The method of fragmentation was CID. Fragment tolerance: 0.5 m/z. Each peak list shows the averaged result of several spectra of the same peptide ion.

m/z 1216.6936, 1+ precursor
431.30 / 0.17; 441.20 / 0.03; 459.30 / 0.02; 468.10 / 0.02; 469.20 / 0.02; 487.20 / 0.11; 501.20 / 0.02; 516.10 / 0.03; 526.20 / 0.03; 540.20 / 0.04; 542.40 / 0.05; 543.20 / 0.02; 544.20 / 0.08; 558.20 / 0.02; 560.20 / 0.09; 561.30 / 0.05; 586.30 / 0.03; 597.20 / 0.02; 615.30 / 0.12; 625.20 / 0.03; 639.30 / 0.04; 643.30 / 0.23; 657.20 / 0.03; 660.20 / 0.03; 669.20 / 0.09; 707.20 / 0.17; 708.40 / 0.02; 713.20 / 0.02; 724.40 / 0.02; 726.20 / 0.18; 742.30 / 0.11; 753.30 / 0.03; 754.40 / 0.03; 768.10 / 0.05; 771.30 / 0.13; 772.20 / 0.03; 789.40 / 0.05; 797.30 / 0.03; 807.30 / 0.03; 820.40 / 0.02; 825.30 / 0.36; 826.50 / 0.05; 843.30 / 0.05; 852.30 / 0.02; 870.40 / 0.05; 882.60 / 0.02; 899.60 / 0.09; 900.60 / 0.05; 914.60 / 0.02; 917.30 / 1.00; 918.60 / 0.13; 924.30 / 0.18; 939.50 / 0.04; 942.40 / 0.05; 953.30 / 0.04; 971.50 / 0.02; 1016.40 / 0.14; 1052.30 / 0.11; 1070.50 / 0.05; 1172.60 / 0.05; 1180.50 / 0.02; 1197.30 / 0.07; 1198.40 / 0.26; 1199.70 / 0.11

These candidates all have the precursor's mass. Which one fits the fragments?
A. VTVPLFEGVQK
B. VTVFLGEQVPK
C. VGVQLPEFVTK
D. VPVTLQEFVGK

Choose A, VTVPLFEGVQK. Ion matches (b and y): 10 for A, 5 for B, 2 for C and 4 for D.

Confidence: almost certain
Fragment matches: 560.20 [y5]; 639.30 [b6-H2O]; 707.20 [y6]; 825.30 [b8-H2O]; 917.30 [y8]; 924.30 [b9-H2O]; 1016.40 [y9]; 1052.30 [b10-H2O]